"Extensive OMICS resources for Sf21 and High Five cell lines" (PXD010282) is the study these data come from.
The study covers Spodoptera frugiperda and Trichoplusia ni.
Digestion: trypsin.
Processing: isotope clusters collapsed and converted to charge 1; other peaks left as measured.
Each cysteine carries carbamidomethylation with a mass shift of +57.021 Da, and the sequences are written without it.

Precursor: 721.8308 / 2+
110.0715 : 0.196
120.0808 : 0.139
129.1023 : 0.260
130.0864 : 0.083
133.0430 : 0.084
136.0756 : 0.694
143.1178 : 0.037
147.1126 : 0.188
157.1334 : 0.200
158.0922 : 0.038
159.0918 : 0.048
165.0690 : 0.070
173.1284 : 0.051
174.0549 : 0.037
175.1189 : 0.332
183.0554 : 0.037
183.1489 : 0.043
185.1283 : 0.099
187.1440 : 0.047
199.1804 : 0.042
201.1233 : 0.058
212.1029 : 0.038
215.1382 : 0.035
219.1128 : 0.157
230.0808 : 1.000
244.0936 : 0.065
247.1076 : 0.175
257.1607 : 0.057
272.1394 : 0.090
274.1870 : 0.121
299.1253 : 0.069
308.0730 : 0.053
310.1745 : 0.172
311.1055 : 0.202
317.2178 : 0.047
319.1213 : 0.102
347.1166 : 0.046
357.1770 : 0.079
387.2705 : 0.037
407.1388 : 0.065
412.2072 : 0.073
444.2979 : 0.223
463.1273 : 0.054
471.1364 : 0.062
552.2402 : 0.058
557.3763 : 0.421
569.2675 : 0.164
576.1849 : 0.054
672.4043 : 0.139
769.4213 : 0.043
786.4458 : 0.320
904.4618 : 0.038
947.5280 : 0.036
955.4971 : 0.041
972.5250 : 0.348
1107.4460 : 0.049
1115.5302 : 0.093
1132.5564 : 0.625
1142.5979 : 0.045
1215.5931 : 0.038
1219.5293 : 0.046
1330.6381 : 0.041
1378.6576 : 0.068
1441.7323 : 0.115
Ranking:
#1 YM[Oxidation]CWNDIGIVR | 99%
Modified residues: oxidation on M2
Chemical formula: C63H95N17O18S2
Theoretical neutral mass: 1441.6482 Da
Intensity explained: 49%
Bond coverage: 8 of 10
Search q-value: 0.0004
Fragment matches: {"133.0430": "imm(C(cam))", "136.0756": "imm(Y)", "158.0922": "y1-NH3", "159.0918": "imm(W)", "175.1189": "y1", "247.1076": "b2-CH4SO", "257.1607": "y2-NH3", "274.1870": "y2", "308.0730": "int. M[Oxidation]C", "311.1055": "b2", "319.1213": "int. CW-CO", "347.1166": "int. CW", "387.2705": "y3", "407.1388": "b3-CH4SO", "471.1364": "b3", "557.3763": "y5", "576.1849": "int. CWND", "672.4043": "y6", "769.4213": "y7-NH3", "786.4458": "y7", "955.4971": "y8-NH3", "972.5250": "y8", "1115.5302": "y9-NH3", "1132.5564": "y9", "1215.5931": "y10-CH4SO"}